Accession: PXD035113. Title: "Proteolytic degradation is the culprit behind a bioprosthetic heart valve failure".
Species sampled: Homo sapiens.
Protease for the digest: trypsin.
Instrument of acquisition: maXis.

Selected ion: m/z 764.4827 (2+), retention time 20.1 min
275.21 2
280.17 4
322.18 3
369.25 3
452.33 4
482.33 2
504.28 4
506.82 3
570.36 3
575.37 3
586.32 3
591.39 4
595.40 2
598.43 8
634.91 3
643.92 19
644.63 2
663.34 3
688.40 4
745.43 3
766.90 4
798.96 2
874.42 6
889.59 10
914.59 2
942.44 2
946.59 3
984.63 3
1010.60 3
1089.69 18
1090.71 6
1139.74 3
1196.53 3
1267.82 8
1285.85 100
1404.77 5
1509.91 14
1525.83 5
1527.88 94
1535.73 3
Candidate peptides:
* EIPVTVYKPIIKK (confidence 90%)
Modifications: none | Molecular formula: C74H126N16O18 | Theoretical neutral mass: 1526.9436 Da | Intensity explained: 42% | Bond coverage: 5 of 12 | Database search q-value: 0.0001 | Source protein: Isoform 2 of Periostin (POSTN, Q15063-2) | Residues: 663-675 | Protein's organism: Homo sapiens | Observed mass: 1526.951 Da | Stretches of unproven order: E1-I2, P3-V4, T5-V6, Y7-K8, P9-I11
Peak identities: 275.21 = y2, 598.43 = y5, 889.59 = y7, 1089.69 = y9, 1285.85 = y11, 1267.82 = y11-18, 634.91 = y11-17^2+, 322.18 = b3-18, 688.40 = PVTVYK internal